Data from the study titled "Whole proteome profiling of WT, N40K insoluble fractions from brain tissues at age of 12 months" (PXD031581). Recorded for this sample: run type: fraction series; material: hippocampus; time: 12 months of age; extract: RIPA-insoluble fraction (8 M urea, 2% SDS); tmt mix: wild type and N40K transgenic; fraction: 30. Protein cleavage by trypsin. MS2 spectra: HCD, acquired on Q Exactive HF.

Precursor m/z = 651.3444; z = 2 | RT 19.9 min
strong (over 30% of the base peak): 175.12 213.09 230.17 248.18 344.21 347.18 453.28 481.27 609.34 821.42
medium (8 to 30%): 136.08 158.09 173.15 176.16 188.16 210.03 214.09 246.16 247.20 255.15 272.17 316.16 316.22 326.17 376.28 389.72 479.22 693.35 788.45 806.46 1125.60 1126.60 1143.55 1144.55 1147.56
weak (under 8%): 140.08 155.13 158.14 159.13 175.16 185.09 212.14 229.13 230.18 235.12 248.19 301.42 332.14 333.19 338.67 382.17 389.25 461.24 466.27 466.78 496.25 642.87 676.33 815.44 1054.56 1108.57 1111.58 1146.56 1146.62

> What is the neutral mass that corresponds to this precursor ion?
First m/z − 1.00728, then × 2: 1300.674 Da.

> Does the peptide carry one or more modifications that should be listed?
Yes, as follows: a TMT 6/10/11-plex tag on the N-terminus.

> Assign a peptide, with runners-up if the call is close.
{"(+229.16)-NHPDIYSAR": 0.99}

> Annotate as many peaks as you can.
imm. Y = 136.08 | y1-NH3 = 158.09 | y1 = 175.12 | PD-CO internal = 185.09 | PD internal = 213.09 | y2-NH3 = 229.13 | cleaved tag = 230.17 | HP internal = 235.12 | y2 = 246.16 | y3-NH3 = 316.16 | a1 = 316.22 | PDI internal = 326.17 | y3 = 333.19 | b4-NH3++ = 338.67 | b1 = 344.21 | b4++ = 347.18 | a2 = 453.28 | y4-NH3 = 479.22 | b2 = 481.27 | y4 = 496.25 | y5 = 609.34 | b4-NH3 = 676.33 | b4 = 693.35 | y7 = 821.42

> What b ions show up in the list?
b1, b2 and b4.

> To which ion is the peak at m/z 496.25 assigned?
m/z 496.25 = y4; the last 4 residues (YSAR), charge 1+.

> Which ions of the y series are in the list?
y1, y2, y3, y4, y5 and y7.

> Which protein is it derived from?
Neurofascin (Nfasc, E9PW06), residues 240 to 248.